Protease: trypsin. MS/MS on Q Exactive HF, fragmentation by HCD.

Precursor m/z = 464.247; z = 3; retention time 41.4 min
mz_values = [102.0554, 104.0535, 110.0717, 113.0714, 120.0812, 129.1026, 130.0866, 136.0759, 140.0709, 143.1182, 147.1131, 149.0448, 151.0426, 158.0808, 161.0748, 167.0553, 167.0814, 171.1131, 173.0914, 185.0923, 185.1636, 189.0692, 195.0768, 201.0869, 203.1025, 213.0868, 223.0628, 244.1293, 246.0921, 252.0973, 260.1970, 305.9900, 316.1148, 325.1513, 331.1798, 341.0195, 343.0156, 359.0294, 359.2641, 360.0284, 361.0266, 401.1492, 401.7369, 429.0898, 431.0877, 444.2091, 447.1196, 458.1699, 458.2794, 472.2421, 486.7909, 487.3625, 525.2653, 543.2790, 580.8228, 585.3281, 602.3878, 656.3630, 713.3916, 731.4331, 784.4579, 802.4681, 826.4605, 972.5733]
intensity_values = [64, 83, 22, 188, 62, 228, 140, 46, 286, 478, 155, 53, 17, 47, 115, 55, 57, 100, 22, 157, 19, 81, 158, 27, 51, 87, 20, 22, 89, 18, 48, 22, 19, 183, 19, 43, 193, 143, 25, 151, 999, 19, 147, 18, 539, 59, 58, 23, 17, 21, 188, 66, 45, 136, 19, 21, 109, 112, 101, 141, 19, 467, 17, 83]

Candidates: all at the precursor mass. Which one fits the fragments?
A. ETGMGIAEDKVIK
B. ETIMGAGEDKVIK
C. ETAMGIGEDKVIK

A, ETGMGIAEDKVIK.

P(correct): 99%
Explained peaks: a1 = 102.0554, immonium M = 104.0535, y1-18 = 129.1026, y1-17 = 130.0866, y1 = 147.1131, a2 = 203.1025, b2-18 = 213.0868, internal-GMG = 246.0921, y2 = 260.1970, internal-AED = 316.1148, y3 = 359.2641, b4-18 = 401.1492, y7(2+) = 401.7369, internal-AEDK = 444.2091, b5-18 = 458.1699, y8(2+) = 458.2794, internal-EDKV = 472.2421, y9(2+) = 486.7909, y4 = 487.3625, y11(2+) = 580.8228, y5 = 602.3878, y6 = 731.4331, y7-18 = 784.4579, y7 = 802.4681, y9 = 972.5733